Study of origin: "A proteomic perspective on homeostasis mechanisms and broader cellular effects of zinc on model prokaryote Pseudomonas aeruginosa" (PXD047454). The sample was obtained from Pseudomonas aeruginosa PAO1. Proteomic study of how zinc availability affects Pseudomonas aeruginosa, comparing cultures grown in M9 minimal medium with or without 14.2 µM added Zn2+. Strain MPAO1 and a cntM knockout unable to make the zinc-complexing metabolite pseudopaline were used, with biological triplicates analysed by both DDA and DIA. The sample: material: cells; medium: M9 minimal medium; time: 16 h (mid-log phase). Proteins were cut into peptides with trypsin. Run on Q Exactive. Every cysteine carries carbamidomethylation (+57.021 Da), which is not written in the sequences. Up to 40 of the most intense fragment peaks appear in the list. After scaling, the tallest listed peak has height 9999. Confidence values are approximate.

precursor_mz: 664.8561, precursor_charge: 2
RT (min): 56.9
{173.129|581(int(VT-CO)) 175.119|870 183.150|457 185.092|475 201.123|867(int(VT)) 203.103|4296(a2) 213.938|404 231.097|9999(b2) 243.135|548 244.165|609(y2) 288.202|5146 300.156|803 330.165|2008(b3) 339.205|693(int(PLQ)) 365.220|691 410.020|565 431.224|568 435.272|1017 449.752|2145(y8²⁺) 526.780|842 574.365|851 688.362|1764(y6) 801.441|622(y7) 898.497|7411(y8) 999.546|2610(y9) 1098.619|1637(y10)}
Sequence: TEVTPLQQSTPK, secure, 99%
Mods: none; Chemical formula: C57H97N15O21; Calculated monoisotopic mass: 1327.6983 Da; Precursor mass error: -0.5 ppm; Cleavages seen: 6 of 11; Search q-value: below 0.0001; Measured neutral mass: 1327.698 Da